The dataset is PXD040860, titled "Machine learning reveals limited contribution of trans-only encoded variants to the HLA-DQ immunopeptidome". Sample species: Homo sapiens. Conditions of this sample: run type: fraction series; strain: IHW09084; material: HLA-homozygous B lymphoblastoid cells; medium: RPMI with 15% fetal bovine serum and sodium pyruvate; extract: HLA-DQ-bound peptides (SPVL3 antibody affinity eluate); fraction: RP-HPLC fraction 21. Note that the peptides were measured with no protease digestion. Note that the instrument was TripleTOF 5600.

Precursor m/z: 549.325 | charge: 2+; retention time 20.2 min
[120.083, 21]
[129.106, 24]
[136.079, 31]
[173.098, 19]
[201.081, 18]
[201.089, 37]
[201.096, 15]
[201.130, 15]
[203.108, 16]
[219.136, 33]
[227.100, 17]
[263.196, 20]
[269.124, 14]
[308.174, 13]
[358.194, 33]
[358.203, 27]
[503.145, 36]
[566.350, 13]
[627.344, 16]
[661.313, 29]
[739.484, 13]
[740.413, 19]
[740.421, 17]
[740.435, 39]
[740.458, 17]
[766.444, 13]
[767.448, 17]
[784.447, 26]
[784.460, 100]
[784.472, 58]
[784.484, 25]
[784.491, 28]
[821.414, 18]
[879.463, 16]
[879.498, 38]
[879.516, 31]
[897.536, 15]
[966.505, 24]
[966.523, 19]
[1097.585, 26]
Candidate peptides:
1. AEIPRAIQSL (good, 90%)
Molecular formula: C48H84N14O15 | Share of listed intensity explained: 23% | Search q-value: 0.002 | Measured neutral mass: 1096.635 Da | Residues whose order the peaks leave open: A1-E2, P4-Q8
Peak labels:
201.089: b2
219.136: y2
766.444: y7-H2O
767.448: y7-NH3
784.472: y7
879.498: b8
897.536: y8
966.523: b9